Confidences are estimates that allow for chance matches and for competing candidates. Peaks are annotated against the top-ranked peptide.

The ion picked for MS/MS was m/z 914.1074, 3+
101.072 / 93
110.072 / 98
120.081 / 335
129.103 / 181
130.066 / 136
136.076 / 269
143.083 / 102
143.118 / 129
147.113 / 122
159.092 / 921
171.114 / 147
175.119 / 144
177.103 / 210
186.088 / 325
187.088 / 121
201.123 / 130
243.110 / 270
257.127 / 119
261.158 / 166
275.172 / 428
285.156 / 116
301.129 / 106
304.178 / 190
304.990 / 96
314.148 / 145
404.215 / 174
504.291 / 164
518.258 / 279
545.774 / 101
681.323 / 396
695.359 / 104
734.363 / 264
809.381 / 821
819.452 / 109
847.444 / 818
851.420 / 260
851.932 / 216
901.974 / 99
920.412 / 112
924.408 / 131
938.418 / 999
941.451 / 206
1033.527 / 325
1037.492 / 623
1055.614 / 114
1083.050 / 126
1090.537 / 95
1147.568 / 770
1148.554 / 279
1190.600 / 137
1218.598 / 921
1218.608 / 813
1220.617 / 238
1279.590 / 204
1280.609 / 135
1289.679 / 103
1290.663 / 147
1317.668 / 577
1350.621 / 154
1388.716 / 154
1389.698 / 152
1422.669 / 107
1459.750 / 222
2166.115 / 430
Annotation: no ion series assigned
Putative peptide: no peptide assigned
Precursor neutral mass: 2739.300 Da

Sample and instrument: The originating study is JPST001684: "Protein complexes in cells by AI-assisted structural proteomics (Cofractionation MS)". The biological material was derived from Bacillus subtilis subsp. subtilis str. 168. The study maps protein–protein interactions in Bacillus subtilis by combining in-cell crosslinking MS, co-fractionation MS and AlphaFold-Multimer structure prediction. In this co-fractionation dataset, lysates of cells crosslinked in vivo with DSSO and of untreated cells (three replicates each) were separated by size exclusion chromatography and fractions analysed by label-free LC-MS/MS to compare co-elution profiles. Sample conditions: strain: 168. Proteolysis was carried out with trypsin. Note that the instrument was Q Exactive.